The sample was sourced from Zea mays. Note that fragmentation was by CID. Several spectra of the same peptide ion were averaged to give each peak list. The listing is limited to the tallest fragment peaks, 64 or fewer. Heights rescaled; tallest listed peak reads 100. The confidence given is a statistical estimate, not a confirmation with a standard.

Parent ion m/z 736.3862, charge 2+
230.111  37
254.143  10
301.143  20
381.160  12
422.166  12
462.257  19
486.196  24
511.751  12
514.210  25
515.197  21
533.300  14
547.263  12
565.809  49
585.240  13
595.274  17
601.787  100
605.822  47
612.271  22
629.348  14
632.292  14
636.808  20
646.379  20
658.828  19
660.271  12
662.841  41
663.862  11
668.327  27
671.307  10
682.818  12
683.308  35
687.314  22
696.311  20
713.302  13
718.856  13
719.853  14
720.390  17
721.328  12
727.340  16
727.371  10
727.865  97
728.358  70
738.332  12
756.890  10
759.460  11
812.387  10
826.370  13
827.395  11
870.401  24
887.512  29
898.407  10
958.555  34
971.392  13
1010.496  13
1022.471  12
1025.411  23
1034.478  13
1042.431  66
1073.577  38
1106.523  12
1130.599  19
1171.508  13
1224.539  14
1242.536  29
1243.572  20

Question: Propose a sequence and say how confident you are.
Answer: FNHDAQILAISSR
Confidence in the match: firm

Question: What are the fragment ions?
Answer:
p-NH3++	727.87
p-NH3++ isotope	728.36
b11++	605.82
y12++	662.84
y10	1073.58
y9	958.56
y8	887.51
b4	514.21
a4	486.20
y6	646.38
y4	462.26
y6-NH3	629.35
y5	533.30
b7	826.37
b6	713.30
b5	585.24
b9	1010.50
b10-NH3	1106.52
b3-H2O	381.16
y7	759.46
p-H2O++	727.37

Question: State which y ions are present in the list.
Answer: y4, y5, y6, y7, y8, y9, y10 and y12.

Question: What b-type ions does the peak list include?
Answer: b4, b5, b6, b7, b9 and b11.

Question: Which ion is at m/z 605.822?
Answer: The signal at m/z 605.822 corresponds to b11++, namely the first 11 residues (FNHDAQILAIS), charge 2+.